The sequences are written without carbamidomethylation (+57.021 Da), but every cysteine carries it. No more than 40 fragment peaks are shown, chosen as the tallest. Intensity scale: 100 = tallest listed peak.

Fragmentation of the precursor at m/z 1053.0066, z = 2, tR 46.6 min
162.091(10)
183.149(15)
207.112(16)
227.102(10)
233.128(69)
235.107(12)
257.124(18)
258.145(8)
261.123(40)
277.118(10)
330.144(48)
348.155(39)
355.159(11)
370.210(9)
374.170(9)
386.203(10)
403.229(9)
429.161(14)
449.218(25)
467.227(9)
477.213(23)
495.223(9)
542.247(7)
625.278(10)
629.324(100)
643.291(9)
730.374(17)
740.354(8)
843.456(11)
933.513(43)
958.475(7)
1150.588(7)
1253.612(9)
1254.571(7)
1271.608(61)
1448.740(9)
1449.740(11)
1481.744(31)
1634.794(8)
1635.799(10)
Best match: [Delta:H(2)C(2)]-AYSFEPIPTDDLTPEQQK
Assignment confidence: 0.85
Lower-ranked matches: none
Mods: an acetaldehyde adduct on the N-terminus
Cleavages seen: 10 of 17
From protein: beta-N-acetylhexosaminidase (Fjoh_4808, A5FAG5)
Neutral mass: 2103.999 Da
Annotated peaks:
403.229 → y(3)
629.324 → y(5)
730.374 → y(6)
843.456 → y(7)
958.475 → y(8)
1271.608 → y(11)
1481.744 → y(13)
261.123 → b(2)
348.155 → b(3)
495.223 → b(4)
258.145 → y(2)-NH3
386.203 → y(3)-NH3
1254.571 → y(11)-NH3
330.144 → b(3)-H2O
477.213 → b(4)-H2O
233.128 → a(2)
467.227 → a(4)
207.112 → internal SF-CO
227.102 → internal EP
235.107 → internal SF
257.124 → internal QQ
277.118 → internal FE
355.159 → internal PEQ
374.170 → internal FEP
429.161 → internal PTDD
542.247 → internal PTDDL
643.291 → internal PTDDLT

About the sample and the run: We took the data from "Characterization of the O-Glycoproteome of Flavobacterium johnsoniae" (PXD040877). The sample was taken from Flavobacterium johnsoniae UW101. Conditions of this sample: strain: UW101; extract: SDS-PAGE gel bands, trypsin digest. Digestion: trypsin. The mass spectrometer used for acquisition was Orbitrap Fusion Lumos.